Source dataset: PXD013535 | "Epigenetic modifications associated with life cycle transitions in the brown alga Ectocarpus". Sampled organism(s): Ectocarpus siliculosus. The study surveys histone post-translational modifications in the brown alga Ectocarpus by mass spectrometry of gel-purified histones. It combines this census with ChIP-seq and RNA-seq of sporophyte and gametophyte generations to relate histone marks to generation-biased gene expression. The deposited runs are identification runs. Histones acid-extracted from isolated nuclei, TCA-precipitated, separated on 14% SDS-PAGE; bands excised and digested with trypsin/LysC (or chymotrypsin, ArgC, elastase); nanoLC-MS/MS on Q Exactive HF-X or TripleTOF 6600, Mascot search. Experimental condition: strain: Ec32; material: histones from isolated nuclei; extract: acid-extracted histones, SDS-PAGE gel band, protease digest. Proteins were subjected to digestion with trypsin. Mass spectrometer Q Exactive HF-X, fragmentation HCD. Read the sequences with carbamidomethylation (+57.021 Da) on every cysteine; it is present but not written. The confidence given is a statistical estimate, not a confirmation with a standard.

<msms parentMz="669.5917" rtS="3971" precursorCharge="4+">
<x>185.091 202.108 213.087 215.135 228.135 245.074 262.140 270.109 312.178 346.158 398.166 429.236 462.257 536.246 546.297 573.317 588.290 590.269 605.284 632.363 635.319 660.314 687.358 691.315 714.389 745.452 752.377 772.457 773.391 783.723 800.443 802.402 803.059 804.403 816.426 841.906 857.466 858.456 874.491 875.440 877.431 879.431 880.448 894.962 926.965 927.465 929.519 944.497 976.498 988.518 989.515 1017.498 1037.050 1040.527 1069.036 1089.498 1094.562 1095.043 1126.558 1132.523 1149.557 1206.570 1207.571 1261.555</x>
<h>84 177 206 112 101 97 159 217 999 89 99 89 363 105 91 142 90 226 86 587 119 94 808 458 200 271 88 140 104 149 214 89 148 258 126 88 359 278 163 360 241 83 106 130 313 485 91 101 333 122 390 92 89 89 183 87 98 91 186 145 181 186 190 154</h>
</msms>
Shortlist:
1) AVVGPDGQVVARPMM[Oxidation]YLALTYDHR (55%)
2) AVVGPDGQVVARPM[Oxidation]MYLALTYDHR (45%)
Positional isomers that this scan does not fully resolve.
Protein match: Dihydrolipoamide acetyltransferase component of pyruvate dehydrogenase complex (Esi_0073_0036, D7G687) | Species: Ectocarpus siliculosus | Measured neutral mass: 2674.338 Da
Marked peaks (top candidate): 270.109 = int GPD | 312.178 = y2+ | 346.158 = y5++ | 398.166 = int PDGQ | 590.269 = y4+ | 691.315 = y5+ | 783.723 = y20+++ | 804.403 = y6+ | 841.906 = y13++ | 875.440 = y7+ | 877.431 = y14++ | 894.962 = y15-CH4SO++ | 926.965 = y15++ | 927.465 = b18-H2O++ | 944.497 = y16-CH4SO++ | 976.498 = y16++ | 988.518 = y8+ | 1040.527 = y17++ | 1069.036 = y18++ | 1126.558 = y19++
Probably mixed in: RPFTANLGCDELGISLDK/3 at m/z 669.34, with 262.140 = y2+ | 462.257 = y4+ | 573.317 = b5+ | 632.363 = y6+ | 687.358 = b6+ | 800.443 = b7+ | 857.466 = b8+ | 874.491 = y8+ | 989.515 = y9+ | 1017.498 = b9+ | 1132.523 = b10+ | 1206.570 = y11+